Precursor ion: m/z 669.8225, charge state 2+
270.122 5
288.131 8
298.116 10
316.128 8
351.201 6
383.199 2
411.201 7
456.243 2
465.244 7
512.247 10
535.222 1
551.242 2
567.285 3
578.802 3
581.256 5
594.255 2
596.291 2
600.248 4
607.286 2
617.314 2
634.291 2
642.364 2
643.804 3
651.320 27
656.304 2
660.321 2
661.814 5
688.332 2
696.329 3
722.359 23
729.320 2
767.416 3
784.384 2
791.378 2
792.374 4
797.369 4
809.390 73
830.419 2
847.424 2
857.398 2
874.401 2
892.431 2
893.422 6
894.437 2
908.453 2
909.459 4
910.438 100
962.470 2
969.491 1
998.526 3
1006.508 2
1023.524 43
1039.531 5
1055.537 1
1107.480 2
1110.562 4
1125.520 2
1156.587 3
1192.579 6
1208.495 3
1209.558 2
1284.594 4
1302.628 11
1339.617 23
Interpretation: EWLTSAWNGFK (0.99)
Chemical formula: C64H87N15O17
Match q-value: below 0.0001
Organism: Periconia digitata
Residues whose order the peaks leave open: E1-W2, G9-K11
Fragment annotation: a2 at 288.131, b2-H2O at 298.116, b2 at 316.128, y3 at 351.201, b3-H2O at 411.201, y4 at 465.244, b4-H2O at 512.247, y5-NH3 at 634.291, y5 at 651.320, b6 at 688.332, y6 at 722.359, y7-H2O at 791.378, y7 at 809.390, b7 at 874.401, y8-H2O at 892.431, y8 at 910.438, y9 at 1023.524, y10-NH3 at 1192.579

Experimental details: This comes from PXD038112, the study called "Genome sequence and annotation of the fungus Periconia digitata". The sample comes from Periconia digitata. Protease for the digest: trypsin. Which instrument? timsTOF Pro.